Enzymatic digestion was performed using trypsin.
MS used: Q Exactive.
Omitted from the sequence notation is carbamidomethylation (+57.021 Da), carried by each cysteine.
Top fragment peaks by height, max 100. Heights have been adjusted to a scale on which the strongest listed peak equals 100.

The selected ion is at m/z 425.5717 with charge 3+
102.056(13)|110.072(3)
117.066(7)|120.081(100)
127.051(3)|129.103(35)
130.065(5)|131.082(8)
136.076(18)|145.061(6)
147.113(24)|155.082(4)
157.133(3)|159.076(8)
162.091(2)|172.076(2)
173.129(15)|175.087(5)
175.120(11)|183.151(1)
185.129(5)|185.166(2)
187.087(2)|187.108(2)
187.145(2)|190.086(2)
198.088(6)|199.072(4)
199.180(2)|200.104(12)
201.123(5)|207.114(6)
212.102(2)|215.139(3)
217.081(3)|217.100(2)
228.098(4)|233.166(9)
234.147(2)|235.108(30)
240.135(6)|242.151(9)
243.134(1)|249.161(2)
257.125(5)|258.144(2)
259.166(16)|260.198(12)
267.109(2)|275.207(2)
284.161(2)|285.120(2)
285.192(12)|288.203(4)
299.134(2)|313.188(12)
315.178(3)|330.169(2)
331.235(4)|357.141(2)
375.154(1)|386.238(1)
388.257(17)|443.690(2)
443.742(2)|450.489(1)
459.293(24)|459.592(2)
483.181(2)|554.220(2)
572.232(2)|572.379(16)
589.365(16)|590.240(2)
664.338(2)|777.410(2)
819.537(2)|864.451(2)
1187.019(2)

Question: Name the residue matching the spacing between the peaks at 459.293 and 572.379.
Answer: Gap of 113.086 observed, consistent with residue mass 113.084 for leucine or isoleucine (L/I).

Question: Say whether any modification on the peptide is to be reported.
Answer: No modification to report.

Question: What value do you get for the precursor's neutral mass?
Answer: First m/z − 1.00728, then × 3: 1273.693 Da.

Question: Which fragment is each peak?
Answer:
129.103: y1-18
147.113: y1
459.293: y5
388.257: y4
572.379: y6
102.056: immonium E
313.188: internal LAGA
260.198: y2
200.104: internal AGA
242.151: internal LAG
117.066: a2
145.061: b2
198.088: b3-18
331.235: y3
127.051: b2-18
330.169: internal SEI
285.120: b4-18
572.232: b7-18
590.240: b7
375.154: internal SASE

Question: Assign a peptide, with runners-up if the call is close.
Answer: GSASASEILAGALK
P(correct): 99%

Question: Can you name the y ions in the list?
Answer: y1, y2, y3, y4, y5 and y6.

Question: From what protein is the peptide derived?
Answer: C-terminal processing peptidase (HMPREF9195_00595, A0AA87NSE1, Treponema medium), residues 305 to 318.

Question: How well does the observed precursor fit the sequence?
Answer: m/z calculated: 425.5699. Resulting error: +4.3 ppm.